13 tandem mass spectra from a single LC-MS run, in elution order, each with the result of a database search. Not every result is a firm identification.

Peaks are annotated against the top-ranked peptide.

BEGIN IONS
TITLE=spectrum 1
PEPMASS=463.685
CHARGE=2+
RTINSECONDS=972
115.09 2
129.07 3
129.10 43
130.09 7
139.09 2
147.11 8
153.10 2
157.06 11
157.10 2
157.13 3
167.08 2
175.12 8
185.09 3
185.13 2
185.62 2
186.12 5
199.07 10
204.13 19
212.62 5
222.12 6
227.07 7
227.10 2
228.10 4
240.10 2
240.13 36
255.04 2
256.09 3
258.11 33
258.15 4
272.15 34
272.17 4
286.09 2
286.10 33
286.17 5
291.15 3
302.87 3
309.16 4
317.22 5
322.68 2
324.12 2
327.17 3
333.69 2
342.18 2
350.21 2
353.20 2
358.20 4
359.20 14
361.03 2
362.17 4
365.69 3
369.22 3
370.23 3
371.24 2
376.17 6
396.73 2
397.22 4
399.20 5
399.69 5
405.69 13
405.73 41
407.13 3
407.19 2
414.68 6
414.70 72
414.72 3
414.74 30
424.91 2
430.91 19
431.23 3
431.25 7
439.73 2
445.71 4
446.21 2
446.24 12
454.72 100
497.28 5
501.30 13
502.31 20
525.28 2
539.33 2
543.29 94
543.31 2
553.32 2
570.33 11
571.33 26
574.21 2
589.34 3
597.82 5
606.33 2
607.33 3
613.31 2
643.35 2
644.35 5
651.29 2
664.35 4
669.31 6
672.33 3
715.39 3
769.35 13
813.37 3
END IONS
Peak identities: {"543.29": "y5+", "414.70": "precursor-H3PO4++", "272.15": "y5++", "286.10": "b3-H3PO4+", "359.20": "y3+", "446.24": "y4+", "157.06": "b2-H3PO4+", "175.12": "y1+", "672.33": "y6+", "525.28": "y5-H2O+", "255.04": "b2+", "342.18": "y3-NH3+"}
Best candidate: SS[Phospho]EPSPSR (confidence 0.55); or S[Phospho]SEPSPSR (confidence 0.40)
Localization is not certain.

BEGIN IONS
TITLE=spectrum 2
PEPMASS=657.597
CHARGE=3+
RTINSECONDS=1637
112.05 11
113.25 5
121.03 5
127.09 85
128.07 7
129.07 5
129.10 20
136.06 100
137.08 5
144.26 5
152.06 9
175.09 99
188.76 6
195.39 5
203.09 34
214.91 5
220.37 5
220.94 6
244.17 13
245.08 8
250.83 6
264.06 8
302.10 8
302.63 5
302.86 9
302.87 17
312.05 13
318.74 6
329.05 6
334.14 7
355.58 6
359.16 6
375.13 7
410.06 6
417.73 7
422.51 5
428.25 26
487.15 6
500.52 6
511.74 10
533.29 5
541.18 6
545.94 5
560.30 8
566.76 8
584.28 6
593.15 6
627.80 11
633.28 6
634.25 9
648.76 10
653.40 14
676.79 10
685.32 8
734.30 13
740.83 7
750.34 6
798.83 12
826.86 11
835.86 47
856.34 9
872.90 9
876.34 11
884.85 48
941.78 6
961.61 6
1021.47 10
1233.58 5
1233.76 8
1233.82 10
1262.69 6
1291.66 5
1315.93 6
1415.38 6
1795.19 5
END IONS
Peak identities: {"175.09": "a2+", "884.85": "y17++", "835.86": "y17-H3PO4++", "203.09": "b2+", "428.25": "y4+", "129.10": "y1-H2O+", "653.40": "y6+", "734.30": "y14++", "244.17": "y2+", "798.83": "y15++", "627.80": "y13-H3PO4++", "876.34": "y17-NH3++", "676.79": "y13++", "1021.47": "y10+", "856.34": "y16++", "302.10": "internal GDE", "245.08": "internal DE", "566.76": "y11-H2O++", "685.32": "y14-H3PO4++", "375.13": "b4+", "633.28": "y12++", "584.28": "y12-H3PO4++"}
Best candidate: AMGDEDSDESGGS[Phospho]PKPSPK (confidence 0.85); or AMGDEDSDES[Phospho]GGSPKPSPK (confidence 0.15)
Localization is not certain.

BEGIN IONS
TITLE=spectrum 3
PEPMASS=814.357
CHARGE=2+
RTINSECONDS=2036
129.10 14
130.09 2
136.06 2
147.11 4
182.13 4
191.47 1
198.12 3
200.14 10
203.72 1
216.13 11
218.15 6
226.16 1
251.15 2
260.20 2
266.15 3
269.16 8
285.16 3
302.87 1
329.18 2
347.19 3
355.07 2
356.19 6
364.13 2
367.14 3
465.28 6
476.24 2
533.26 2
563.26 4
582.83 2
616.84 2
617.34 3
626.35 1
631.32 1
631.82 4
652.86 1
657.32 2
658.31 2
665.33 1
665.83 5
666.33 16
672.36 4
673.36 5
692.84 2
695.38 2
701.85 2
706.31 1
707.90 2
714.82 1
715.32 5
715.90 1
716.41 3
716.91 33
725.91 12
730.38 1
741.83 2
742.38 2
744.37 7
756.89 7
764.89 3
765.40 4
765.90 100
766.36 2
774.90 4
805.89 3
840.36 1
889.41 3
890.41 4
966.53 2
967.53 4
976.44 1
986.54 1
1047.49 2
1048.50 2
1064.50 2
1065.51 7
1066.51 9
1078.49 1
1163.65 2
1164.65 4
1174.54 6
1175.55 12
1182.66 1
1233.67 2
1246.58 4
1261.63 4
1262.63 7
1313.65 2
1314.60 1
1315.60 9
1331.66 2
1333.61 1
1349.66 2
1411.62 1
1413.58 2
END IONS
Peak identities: {"129.10": "y1-H2O+", "216.13": "b2+", "356.19": "b4-H3PO4+", "1174.54": "y10+", "147.11": "y1+", "198.12": "b2-H2O+", "889.41": "y7+", "285.16": "b3-H3PO4+", "260.20": "y2+", "130.09": "y1-NH3+", "976.44": "y8+", "1314.60": "y12-H3PO4+"}
Best candidate: SKS[Phospho]APTSPC[Carbamidomethyl]DQEIK (confidence 0.85); or S[Phospho]KSAPTSPC[Carbamidomethyl]DQEIK (confidence 0.05)
Localization is not certain.
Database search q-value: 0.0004

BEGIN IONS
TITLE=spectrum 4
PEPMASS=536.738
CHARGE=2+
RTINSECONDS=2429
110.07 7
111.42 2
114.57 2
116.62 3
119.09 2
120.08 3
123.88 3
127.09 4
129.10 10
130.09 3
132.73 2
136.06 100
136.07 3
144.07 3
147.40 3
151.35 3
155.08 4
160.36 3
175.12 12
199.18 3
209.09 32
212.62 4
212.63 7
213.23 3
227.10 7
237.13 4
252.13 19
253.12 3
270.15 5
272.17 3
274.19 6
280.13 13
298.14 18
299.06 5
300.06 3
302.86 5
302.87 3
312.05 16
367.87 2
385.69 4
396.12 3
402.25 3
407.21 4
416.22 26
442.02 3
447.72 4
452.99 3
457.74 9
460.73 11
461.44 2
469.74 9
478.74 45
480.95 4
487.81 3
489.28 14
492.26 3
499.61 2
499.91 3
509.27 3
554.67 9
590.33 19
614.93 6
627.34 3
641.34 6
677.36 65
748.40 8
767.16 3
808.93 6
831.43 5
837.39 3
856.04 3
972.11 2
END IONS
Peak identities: {"677.36": "y6+", "416.22": "y8-H3PO4++", "590.33": "y5+", "298.14": "b3-H3PO4+", "489.28": "y4+", "175.12": "y1+", "748.40": "y7+", "227.10": "b2-H3PO4+", "274.19": "y2+", "831.43": "y8-H3PO4+", "402.25": "y3+", "396.12": "b3+", "144.07": "b1+"}
Best candidate: [Acetyl]-TT[Phospho]ASTSQVR (confidence 0.98)
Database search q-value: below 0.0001

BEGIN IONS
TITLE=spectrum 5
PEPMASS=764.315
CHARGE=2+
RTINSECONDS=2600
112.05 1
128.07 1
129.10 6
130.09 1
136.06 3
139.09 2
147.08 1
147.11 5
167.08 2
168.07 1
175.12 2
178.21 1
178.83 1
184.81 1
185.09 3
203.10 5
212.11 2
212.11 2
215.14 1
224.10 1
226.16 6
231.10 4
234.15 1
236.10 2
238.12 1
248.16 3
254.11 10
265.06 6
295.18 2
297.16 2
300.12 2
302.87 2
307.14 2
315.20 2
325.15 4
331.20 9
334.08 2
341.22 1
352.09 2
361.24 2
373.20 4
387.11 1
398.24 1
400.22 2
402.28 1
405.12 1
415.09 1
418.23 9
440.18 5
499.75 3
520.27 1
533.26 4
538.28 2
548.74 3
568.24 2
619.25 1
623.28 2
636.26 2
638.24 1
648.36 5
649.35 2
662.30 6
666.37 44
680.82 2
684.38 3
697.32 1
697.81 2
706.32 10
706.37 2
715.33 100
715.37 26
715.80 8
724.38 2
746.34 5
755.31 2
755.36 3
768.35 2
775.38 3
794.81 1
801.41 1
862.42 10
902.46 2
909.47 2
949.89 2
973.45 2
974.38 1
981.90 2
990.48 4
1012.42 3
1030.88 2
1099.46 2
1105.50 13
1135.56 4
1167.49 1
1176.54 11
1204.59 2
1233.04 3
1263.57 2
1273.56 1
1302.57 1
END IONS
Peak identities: {"715.33": "precursor-H3PO4++", "1105.50": "y10+", "1176.54": "y11+", "862.42": "y8+", "254.11": "b3-H3PO4+", "418.23": "y4+", "331.20": "y3+", "662.30": "y6+", "129.10": "y1-H2O+", "265.06": "b2+", "440.18": "b5-H3PO4+", "147.11": "y1+", "990.48": "y9+", "533.26": "y5+", "325.15": "b4-H3PO4+", "775.38": "y7+", "1012.42": "b10-H3PO4+", "185.09": "internal PS", "623.28": "y12-H2O++", "167.08": "b2-H3PO4+", "352.09": "b3+", "768.35": "b8-H3PO4+", "334.08": "b3-H2O+", "300.12": "internal DSP", "755.31": "precursor-H2O++", "568.24": "b6-H3PO4+", "973.45": "y9-NH3+", "680.82": "y13++", "1263.57": "y12+", "1099.46": "b11-H3PO4+", "400.22": "y4-H2O+", "234.15": "y2+", "130.09": "y1-NH3+", "405.12": "b4-H2O+"}
Best candidate: S[Phospho]PSADQSLEDSPSK (confidence 0.99)
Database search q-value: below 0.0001

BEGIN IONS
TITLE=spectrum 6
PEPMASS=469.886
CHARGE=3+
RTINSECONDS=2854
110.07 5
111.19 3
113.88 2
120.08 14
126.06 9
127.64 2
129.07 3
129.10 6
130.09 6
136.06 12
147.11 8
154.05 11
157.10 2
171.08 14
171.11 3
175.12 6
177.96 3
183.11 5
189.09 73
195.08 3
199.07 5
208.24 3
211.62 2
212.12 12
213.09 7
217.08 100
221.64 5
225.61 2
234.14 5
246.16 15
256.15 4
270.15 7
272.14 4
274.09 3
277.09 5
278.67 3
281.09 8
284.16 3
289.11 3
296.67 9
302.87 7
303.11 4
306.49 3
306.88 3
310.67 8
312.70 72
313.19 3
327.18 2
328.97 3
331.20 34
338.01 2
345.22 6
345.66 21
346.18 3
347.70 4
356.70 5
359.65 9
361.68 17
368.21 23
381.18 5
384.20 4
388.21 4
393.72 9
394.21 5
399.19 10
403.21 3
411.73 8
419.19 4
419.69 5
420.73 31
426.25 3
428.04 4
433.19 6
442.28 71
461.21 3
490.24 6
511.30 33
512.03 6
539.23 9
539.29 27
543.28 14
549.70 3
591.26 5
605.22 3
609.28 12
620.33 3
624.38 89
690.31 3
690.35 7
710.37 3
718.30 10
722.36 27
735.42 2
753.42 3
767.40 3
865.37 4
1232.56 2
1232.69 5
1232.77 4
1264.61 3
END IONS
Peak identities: {"331.20": "y3+", "543.28": "y5+", "120.08": "immonium F", "718.30": "b6+", "359.65": "b6++", "539.23": "b9++", "147.11": "y1+", "310.67": "b6-H3PO4++", "690.35": "y6+", "129.10": "y1-H2O+", "130.09": "y1-NH3+", "433.19": "b7++", "490.24": "b9-H3PO4++", "234.14": "y2+", "110.07": "immonium H", "272.14": "y5++", "384.20": "b7-H3PO4++", "865.37": "b7+", "303.11": "b5++", "767.40": "b7-H3PO4+", "620.33": "b6-H3PO4+", "605.22": "b5+", "313.19": "y3-H2O+", "690.31": "a6+", "225.61": "b4-H3PO4++", "157.10": "y3-H2O++"}
Best candidate: S[Phospho]RSHGIFPDPSK (confidence 0.65); or SRS[Phospho]HGIFPDPSK (confidence 0.35)
Localization is not certain.

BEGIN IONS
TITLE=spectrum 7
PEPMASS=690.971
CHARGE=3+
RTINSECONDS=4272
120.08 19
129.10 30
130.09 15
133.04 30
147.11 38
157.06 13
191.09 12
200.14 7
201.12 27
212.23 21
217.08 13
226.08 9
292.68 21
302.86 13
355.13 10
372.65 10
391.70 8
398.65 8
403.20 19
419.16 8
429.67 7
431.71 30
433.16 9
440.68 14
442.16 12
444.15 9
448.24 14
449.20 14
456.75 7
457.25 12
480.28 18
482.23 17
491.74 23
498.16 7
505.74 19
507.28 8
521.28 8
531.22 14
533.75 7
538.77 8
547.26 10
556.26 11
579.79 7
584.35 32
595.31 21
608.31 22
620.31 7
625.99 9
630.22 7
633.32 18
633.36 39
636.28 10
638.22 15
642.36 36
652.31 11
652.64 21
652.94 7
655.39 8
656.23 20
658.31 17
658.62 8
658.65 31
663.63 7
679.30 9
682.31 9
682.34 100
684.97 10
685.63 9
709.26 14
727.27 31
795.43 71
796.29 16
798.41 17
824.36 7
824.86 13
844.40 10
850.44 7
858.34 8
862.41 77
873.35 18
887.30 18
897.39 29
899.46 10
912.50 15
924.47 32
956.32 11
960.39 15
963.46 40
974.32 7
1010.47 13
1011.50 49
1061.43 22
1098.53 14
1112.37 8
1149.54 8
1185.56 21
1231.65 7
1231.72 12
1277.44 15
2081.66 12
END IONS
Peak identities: {"862.41": "y8-H3PO4+", "963.46": "y9-H3PO4+", "147.11": "y1+", "658.65": "precursor-H3PO4+++ 13C", "431.71": "y8-H3PO4++", "129.10": "b2++", "897.39": "b7+", "608.31": "y5+", "1061.43": "y9+", "505.74": "b8++", "120.08": "immonium F", "403.20": "y7-H3PO4++", "482.23": "y9-H3PO4++", "658.31": "precursor-H3PO4+++", "960.39": "y8+", "912.50": "b8-H3PO4+", "130.09": "y1-NH3+", "449.20": "b7++", "531.22": "y9++", "440.68": "b7-NH3++", "1010.47": "b8+", "824.86": "y14++ 13C", "556.26": "b9++", "636.28": "b5+", "684.97": "precursor-H2O+++", "547.26": "b9-H2O++", "521.28": "y4+", "507.28": "b9-H3PO4++", "538.77": "y10-H3PO4++", "456.75": "b8-H3PO4++", "824.36": "y14++"}
Best candidate: KKS[Phospho]PDFNLTGS[Phospho]QSNM[Oxidation]LK (confidence 0.98)
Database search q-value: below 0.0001

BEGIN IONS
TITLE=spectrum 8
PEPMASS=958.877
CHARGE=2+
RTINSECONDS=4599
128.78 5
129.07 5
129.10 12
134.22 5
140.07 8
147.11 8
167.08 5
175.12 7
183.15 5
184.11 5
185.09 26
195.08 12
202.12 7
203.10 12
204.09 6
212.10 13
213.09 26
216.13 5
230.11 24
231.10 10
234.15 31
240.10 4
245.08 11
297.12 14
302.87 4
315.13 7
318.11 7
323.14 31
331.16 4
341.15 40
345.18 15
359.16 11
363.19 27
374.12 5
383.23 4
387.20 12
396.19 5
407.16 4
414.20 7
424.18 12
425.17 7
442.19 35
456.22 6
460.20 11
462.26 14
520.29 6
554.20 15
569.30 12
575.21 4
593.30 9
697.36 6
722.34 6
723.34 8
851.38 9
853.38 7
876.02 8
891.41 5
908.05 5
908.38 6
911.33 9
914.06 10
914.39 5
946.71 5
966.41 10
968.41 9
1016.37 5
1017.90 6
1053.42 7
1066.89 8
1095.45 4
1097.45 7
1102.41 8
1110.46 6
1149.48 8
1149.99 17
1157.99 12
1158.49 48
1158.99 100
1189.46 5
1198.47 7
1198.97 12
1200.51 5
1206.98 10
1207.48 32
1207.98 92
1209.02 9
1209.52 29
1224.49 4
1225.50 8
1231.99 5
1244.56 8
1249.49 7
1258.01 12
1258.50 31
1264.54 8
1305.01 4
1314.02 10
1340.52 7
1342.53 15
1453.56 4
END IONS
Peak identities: {"554.20": "y4+", "1342.53": "y11+", "387.20": "y3+", "569.30": "y5-H3PO4+", "1244.56": "y11-H3PO4+", "318.11": "b3+", "175.12": "y1+", "697.36": "y6-H3PO4+", "456.22": "y4-H3PO4+", "891.41": "y7-NH3+", "1453.56": "y12-NH3+", "575.21": "b5+"}
Best candidate: MADEQGDM[Oxidation]DLQIS[Phospho]PDR (confidence 0.90)
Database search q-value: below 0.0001

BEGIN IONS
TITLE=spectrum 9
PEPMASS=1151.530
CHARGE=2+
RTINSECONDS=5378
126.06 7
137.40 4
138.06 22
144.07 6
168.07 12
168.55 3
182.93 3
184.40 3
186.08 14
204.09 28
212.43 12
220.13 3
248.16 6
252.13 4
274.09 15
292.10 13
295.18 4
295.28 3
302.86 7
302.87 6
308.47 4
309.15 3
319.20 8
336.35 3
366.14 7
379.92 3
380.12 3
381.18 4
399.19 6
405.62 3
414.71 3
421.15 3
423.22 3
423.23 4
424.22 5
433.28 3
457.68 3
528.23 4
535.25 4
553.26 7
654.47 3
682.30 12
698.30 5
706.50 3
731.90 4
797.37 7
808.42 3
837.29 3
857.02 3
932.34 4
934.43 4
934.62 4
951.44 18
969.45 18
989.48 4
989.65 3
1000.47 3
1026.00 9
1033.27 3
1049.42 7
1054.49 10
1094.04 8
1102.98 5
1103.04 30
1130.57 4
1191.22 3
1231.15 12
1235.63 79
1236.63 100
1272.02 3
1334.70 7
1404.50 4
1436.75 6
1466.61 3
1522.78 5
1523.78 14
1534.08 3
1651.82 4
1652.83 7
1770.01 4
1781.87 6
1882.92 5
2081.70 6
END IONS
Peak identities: {"1236.63": "y12+ 13C", "1235.63": "y12+", "969.45": "b10-H3PO4+", "682.30": "b7-H3PO4+", "319.20": "y3+", "1334.70": "y13+", "1049.42": "b10-H2O+", "553.26": "b6-H3PO4+", "1652.83": "y16+ 13C", "399.19": "internal PATE", "248.16": "y2+", "1522.78": "y15+", "424.22": "b5-H3PO4+", "528.23": "internal PATEE", "252.13": "b3-H3PO4+", "1651.82": "y16+", "808.42": "y8+", "421.15": "b4+"}
Best candidate: AT[Phospho]PATEESTVPTTQSSAMLATK (confidence 0.85); or another sequence or form (confidence 0.15)
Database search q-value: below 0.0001

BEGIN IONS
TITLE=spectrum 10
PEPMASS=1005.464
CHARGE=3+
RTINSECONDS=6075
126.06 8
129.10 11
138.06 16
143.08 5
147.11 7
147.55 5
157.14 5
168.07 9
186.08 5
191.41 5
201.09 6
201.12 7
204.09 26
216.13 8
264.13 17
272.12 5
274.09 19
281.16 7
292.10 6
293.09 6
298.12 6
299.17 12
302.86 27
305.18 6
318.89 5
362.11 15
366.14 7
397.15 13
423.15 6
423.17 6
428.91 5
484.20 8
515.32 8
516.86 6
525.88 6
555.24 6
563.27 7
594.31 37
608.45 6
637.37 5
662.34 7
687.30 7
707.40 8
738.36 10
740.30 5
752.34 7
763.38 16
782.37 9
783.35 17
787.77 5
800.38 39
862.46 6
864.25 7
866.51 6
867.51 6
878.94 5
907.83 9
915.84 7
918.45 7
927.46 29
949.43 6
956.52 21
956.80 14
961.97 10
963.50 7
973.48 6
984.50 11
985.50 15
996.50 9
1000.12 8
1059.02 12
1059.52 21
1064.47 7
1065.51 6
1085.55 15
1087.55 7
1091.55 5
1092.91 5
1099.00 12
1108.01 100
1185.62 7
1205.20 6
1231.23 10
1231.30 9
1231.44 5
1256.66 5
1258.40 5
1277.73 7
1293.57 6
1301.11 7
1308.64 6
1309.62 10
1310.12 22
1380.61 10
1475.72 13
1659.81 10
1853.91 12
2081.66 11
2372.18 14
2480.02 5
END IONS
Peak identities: {"594.31": "y5+", "1310.12": "y25++ 13C", "397.15": "b3+", "299.17": "b3-H3PO4+", "1309.62": "y25++", "1380.61": "y12+", "216.13": "b2+", "707.40": "y6+", "752.34": "b15-H2O++", "918.45": "y8-H2O+", "1301.11": "y25-NH3++", "1064.47": "b10+", "949.43": "b9+", "1065.51": "y9+"}
Best candidate: KST[Phospho]PPSSAIDIDATGLDAEENDIPANHR (confidence 0.80); or KS[Phospho]TPPSSAIDIDATGLDAEENDIPANHR (confidence 0.10); or another sequence or form (confidence 0.10)
Localization is not certain.

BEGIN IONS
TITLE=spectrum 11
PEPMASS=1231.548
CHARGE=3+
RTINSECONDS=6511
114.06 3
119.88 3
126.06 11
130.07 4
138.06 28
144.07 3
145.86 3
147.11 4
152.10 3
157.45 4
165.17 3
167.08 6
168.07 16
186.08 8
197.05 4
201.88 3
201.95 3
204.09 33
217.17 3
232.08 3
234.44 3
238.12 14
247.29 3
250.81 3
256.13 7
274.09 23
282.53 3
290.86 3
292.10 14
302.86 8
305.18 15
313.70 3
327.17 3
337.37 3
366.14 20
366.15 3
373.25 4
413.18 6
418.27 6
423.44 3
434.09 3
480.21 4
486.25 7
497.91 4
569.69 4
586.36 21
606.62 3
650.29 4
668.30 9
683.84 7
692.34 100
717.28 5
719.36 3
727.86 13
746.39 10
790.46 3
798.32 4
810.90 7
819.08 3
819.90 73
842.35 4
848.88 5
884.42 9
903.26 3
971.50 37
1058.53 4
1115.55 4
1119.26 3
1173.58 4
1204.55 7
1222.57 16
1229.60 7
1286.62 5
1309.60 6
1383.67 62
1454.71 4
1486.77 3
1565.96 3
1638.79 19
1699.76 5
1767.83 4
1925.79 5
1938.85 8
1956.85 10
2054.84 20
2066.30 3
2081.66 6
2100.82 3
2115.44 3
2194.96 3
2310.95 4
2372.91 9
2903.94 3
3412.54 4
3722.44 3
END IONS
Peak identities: {"692.34": "y16++", "819.90": "y19++", "1383.67": "y16+", "971.50": "y10+", "586.36": "y6+", "2054.84": "b20+", "1638.79": "y19+", "1222.57": "b12+", "305.18": "y3+", "238.12": "internal PSA-H2O", "727.86": "y17++", "1956.85": "b20-H3PO4+", "746.39": "y7+", "884.42": "y20++", "810.90": "y19-H2O++", "256.13": "internal PSA", "486.25": "y10++", "1229.60": "y14+", "1204.55": "b12-H2O+", "418.27": "y4+", "1309.60": "b13+", "413.18": "internal PGGGGS", "1699.76": "b17-H3PO4+", "1286.62": "y15+", "1925.79": "b19+", "1454.71": "y17+", "480.21": "b5-H2O+", "1767.83": "y20+", "1058.53": "y11+", "1115.55": "y12+", "147.11": "y1+", "327.17": "internal PSAA", "114.06": "b1+"}
Best candidate: [Acetyl]-AEPSAATQSHSISSS[Phospho]SFGAEPSAPGGGGSPGAC[Carbamidomethyl]PALGTK (confidence 0.35); or [Acetyl]-AEPSAATQSHSISSSS[Phospho]FGAEPSAPGGGGSPGAC[Carbamidomethyl]PALGTK (confidence 0.30); or [Acetyl]-AEPSAATQSHSISS[Phospho]SSFGAEPSAPGGGGSPGAC[Carbamidomethyl]PALGTK (confidence 0.25)
Localization is not certain.

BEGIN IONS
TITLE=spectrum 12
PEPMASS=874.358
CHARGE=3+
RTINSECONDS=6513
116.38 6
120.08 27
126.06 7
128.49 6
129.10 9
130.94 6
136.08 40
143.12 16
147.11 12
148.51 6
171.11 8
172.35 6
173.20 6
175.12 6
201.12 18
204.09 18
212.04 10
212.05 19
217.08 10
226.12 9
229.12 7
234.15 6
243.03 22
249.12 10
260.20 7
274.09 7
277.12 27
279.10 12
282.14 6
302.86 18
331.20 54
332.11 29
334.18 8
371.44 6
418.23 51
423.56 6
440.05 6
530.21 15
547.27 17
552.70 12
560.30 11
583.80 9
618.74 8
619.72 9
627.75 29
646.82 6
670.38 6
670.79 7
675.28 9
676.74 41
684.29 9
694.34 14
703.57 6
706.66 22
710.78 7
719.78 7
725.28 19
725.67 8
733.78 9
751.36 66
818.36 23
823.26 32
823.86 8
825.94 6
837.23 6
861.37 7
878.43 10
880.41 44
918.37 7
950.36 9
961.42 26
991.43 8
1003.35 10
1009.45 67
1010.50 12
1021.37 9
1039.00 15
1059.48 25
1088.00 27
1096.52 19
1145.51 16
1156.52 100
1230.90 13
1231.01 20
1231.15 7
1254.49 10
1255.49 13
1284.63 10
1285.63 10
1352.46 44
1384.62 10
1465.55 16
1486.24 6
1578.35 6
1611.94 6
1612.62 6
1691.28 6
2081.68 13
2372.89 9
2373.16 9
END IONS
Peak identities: {"1156.52": "y10+", "1009.45": "y9+", "751.36": "y7+", "331.20": "y3+", "418.23": "y4+", "880.41": "y8+", "1352.46": "b13+", "676.74": "b13++", "823.26": "b8+", "332.11": "internal TDD", "627.75": "b13-H3PO4++", "120.08": "immonium F", "277.12": "internal FE", "725.28": "b8-H3PO4+", "201.12": "internal DI-CO", "547.27": "y5+", "1465.55": "b14+", "530.21": "internal PTTDD", "694.34": "y6+", "1255.49": "b13-H3PO4+ 13C", "147.11": "y1+", "552.70": "b11-H2O++", "1003.35": "b10-H2O+", "1384.62": "y12+", "1254.49": "b13-H3PO4+", "249.12": "internal FE-CO", "217.08": "internal TD", "684.29": "b14-H3PO4++", "129.10": "y1-H2O+", "1021.37": "b10+", "991.43": "y9-H2O+", "229.12": "internal DI", "234.15": "y2+", "1612.62": "b15+"}
Best candidate: S[Phospho]SASHASDPTTDDIFEEGFESPSK (confidence 0.40); or SSASHAS[Phospho]DPTTDDIFEEGFESPSK (confidence 0.20); or SSAS[Phospho]HASDPTTDDIFEEGFESPSK (confidence 0.15); or SS[Phospho]ASHASDPTTDDIFEEGFESPSK (confidence 0.15)
Localization is not certain.

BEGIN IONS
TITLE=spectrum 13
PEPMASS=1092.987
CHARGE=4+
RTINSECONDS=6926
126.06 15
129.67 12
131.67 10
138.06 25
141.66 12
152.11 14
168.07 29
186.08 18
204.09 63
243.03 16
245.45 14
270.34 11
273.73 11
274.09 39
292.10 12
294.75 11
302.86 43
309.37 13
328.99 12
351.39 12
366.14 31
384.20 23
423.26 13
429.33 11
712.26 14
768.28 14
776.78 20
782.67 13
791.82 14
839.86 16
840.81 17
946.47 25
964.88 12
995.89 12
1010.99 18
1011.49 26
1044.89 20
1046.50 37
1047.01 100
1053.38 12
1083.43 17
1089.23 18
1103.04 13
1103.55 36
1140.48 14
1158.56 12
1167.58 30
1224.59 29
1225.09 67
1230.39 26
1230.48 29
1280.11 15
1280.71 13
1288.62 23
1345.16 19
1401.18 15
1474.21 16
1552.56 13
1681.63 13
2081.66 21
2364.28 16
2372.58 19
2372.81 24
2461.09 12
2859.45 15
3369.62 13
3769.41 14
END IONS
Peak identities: {"1225.09": "y22++ 13C", "1046.50": "y19++", "1224.59": "y22++", "1011.49": "y18++ 13C", "946.47": "y17++", "384.20": "b4-H3PO4+", "1288.62": "y23++", "776.78": "b14++", "1345.16": "y24++", "1010.99": "y18++", "1083.43": "b11-H3PO4+", "840.81": "b15++", "1280.11": "y23-NH3++", "791.82": "b15-H3PO4++", "712.26": "b13++", "768.28": "b14-NH3++", "1552.56": "b14+", "1103.04": "y20++", "1158.56": "y21-NH3++"}
Best candidate: S[Phospho]RSAPDGGDEENQEQLQDQIAEGSSIEEEEKTDNATLLR (confidence 0.50); or SRS[Phospho]APDGGDEENQEQLQDQIAEGSSIEEEEKTDNATLLR (confidence 0.35)
Localization is not certain.

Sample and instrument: Organism(s): Homo sapiens. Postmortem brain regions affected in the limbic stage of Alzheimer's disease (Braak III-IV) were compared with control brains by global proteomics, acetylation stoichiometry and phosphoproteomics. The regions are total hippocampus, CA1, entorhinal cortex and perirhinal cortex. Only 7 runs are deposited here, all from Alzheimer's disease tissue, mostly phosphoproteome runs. Experimental condition: material: brain tissue, entorhinal cortex; clinical group: Alzheimer's disease (Braak stage III-IV); extract: Fe(III)-IMAC phosphopeptide enrichment. Enzyme used for proteolysis: trypsin. The fragmentation method was HCD, and the measurements were made on Q Exactive HF.